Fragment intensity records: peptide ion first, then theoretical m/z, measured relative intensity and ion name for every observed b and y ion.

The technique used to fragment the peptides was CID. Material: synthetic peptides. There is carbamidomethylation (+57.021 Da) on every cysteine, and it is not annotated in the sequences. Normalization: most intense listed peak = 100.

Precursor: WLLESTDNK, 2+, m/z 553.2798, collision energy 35
806.389|100 <y7>
300.171|29 <b2>
693.305|25 <y6>
564.262|13 <y5>
845.404|10 <b7>
413.255|8 <b3>
261.156|7 <y2>
542.297|6 <b4>
477.230|5 <y4>
919.473|5 <y8>
376.183|3 <y3>
629.329|1 <b5>

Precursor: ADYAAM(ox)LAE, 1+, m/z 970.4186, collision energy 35
823.365|100 <b8>
752.328|59 <b7>
639.244|15 <b6>
479.217|6 <y4>
621.291|4 <y6>
550.254|3 <y5>
784.355|3 <y7>
899.382|3 <y8>
332.182|2 <y3>
492.209|1 <b5>

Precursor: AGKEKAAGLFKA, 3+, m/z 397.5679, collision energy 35
535.324|100 <y5>
551.324|94 <b11(2+)>
386.203|83 <b4>
560.330|83 <y11(2+)>
487.277|71 <b10(2+)>
129.066|66 <b2>
328.690|60 <b7(2+)>
293.171|54 <b6(2+)>
514.298|46 <b5>
365.218|40 <y3>
478.302|37 <y4>
606.361|37 <y6>
585.336|29 <b6>
531.819|26 <y10(2+)>
467.771|23 <y9(2+)>
257.161|20 <b3>
303.684|14 <y6(2+)>
413.743|14 <b9(2+)>
218.150|11 <y2>
339.203|11 <y7(2+)>
677.398|11 <y7>
656.373|9 <b7>
826.478|9 <b9>
973.547|9 <b10>
239.655|6 <y4(2+)>
357.201|6 <b8(2+)>
403.250|6 <y8(2+)>
713.394|3 <b8>

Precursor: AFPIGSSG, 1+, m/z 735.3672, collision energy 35
517.262|100 <y6>
660.335|17 <b7>
573.303|16 <b6>
486.271|9 <b5>
429.250|6 <b4>
316.166|3 <b3>
664.330|2 <y7>

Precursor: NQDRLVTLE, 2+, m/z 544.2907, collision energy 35
726.389|100 <b6>
470.764|67 <b8(2+)>
461.261|47 <y4>
827.437|45 <b7>
362.192|36 <y3>
940.521|28 <b8>
261.145|21 <y2>
845.473|17 <y7>
414.222|11 <b7(2+)>
627.321|10 <b5>
514.237|8 <b4>
363.698|6 <b6(2+)>
574.345|6 <y5>
243.109|5 <b2>
487.269|5 <y8(2+)>
730.446|4 <y6>
358.136|3 <b3>

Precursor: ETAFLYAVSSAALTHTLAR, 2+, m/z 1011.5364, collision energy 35
1127.617|100 <y11>
1297.722|45 <y13>
882.516|42 <y8>
1226.685|42 <y12>
698.394|36 <y6>
1040.585|36 <y10>
811.478|28 <y7>
953.553|26 <y9>
1460.786|26 <y14>
597.347|18 <y5>
730.896|13 <y14(2+)>
895.456|13 <b8>
896.491|12 <y17(2+)>
860.973|11 <y16(2+)>
796.388|9 <b7>
460.288|8 <y4>
1573.870|8 <y15>
982.488|7 <b9>
649.365|6 <y13(2+)>
1211.594|5 <b12>
1847.954|5 <b18>
562.287|4 <b5>
725.350|4 <b6>
1562.785|4 <b15>
787.438|3 <y15(2+)>
947.015|3 <y18(2+)>
1324.678|3 <b13>
1663.833|3 <b16>
359.240|2 <y3>
1069.520|2 <b10>
1140.557|2 <b11>
1425.726|2 <b14>
1776.917|1 <b17>

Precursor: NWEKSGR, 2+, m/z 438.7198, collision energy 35
430.172|100 <b3>
576.310|37 <y5>
381.698|19 <y6(2+)>
319.172|15 <y3>
447.267|15 <y4>
301.130|11 <b2>
232.140|2 <y2>
558.267|2 <b4>
175.119|1 <y1>
279.637|1 <b4(2+)>

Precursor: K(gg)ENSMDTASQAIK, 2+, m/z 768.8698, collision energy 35
1165.552|100 <y11>
833.436|70 <y8>
718.409|55 <y7>
1051.509|53 <y10>
964.477|36 <y9>
546.325|32 <y5>
704.303|27 <b5>
819.330|27 <b6>
372.188|26 <b2>
617.362|21 <y6>
1390.627|20 <b12>
486.231|16 <b3>
991.415|16 <b8>
639.275|15 <b11(2+)>
1277.543|15 <b11>
331.234|10 <y3>
573.263|10 <b4>
459.293|9 <y4>
920.378|9 <b7>
1206.505|9 <b10>
1294.594|9 <y12>
1078.447|7 <b9>
260.197|5 <y2>
695.817|5 <b12(2+)>
603.756|3 <b10(2+)>
309.184|1 <y6(2+)>
460.693|1 <b7(2+)>
539.727|1 <b9(2+)>

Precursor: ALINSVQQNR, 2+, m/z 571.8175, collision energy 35
479.757|100 <y8(2+)>
845.422|83 <y7>
545.279|82 <y4>
731.379|45 <y6>
417.220|31 <y3>
644.347|27 <y5>
598.356|21 <b6>
958.506|17 <y8>
289.162|16 <y2>
298.213|16 <b3>
726.414|14 <b7>
412.255|13 <b4>
499.287|12 <b5>
854.473|12 <b8>
185.128|9 <b2>
423.215|9 <y7(2+)>
968.516|8 <b9>
536.299|5 <y9(2+)>
175.119|3 <y1>

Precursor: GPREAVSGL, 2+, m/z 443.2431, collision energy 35
610.331|100 <b6>
276.155|47 <y3>
697.363|46 <b7>
189.123|25 <y2>
754.384|21 <b8>
377.696|19 <b8(2+)>
511.262|9 <b5>
132.102|7 <y1>
375.224|7 <y4>
311.183|4 <b3>
349.185|2 <b7(2+)>

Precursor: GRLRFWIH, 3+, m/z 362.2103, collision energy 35
465.277|100 <b7(2+)>
156.077|54 <y1>
408.735|40 <b6(2+)>
242.161|7 <b4(2+)>
436.250|7 <y6(2+)>
315.695|5 <b5(2+)>
455.240|4 <y3>
214.130|2 <b2>
269.161|2 <y2>
301.658|2 <y4(2+)>
602.309|2 <y4>
327.214|1 <b3>
379.708|1 <y5(2+)>
816.463|1 <b6>

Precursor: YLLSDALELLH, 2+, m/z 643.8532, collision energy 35
1010.552|100 <y9>
897.468|65 <y8>
277.155|34 <b2>
624.372|25 <y5>
511.287|24 <y4>
810.436|21 <y7>
505.779|14 <y9(2+)>
695.409|14 <y6>
390.239|11 <b3>
592.298|11 <b5>
776.419|11 <b7>
382.245|10 <y3>
477.271|10 <b4>
905.461|8 <b8>
1131.630|6 <b10>
663.335|5 <b6>
1018.546|5 <b9>
348.208|4 <y6(2+)>
269.161|3 <y2>
562.322|3 <y10(2+)>
449.237|2 <y8(2+)>
1123.636|2 <y10>